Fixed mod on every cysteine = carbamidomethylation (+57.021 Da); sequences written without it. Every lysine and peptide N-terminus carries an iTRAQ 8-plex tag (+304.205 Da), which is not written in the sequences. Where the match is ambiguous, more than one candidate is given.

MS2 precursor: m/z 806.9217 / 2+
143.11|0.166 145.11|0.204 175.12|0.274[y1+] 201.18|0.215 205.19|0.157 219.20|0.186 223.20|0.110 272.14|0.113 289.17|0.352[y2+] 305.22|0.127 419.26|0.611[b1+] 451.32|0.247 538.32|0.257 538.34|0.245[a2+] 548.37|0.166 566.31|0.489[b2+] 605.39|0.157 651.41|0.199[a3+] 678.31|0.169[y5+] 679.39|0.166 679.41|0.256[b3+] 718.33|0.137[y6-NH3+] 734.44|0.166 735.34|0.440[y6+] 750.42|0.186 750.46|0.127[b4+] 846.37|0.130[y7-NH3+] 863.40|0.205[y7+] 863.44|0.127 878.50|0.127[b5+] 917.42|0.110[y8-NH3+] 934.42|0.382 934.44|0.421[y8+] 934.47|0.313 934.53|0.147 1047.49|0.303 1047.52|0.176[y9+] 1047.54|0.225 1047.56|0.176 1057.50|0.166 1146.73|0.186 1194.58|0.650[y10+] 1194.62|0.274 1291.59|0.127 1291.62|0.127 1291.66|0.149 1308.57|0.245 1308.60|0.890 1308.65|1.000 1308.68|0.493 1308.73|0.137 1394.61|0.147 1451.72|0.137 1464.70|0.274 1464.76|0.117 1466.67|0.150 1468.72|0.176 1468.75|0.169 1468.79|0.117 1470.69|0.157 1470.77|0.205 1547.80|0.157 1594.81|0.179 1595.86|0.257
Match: NFIAQGPYENR
How sure: firm, 99%
Competing matches: nothing close
Modified residues: only the fixed ones | Molecular formula: C65[13C]7H109N20[15N]O21 | Mass error: -1.5 ppm | Matched intensity: 33% | Taxon: Felis catus | Measured neutral mass: 1611.829 Da | Order not shown by the fragments: P7-E9

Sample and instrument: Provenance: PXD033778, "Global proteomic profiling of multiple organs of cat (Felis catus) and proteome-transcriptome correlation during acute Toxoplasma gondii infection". Taxonomy: Felis catus. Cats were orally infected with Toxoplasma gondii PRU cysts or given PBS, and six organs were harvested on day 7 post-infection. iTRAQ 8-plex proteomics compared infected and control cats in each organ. Recorded for this sample: time: 7 days post-infection. The peptides result from digestion with trypsin. Measurements were performed with TripleTOF 5600 as the instrument.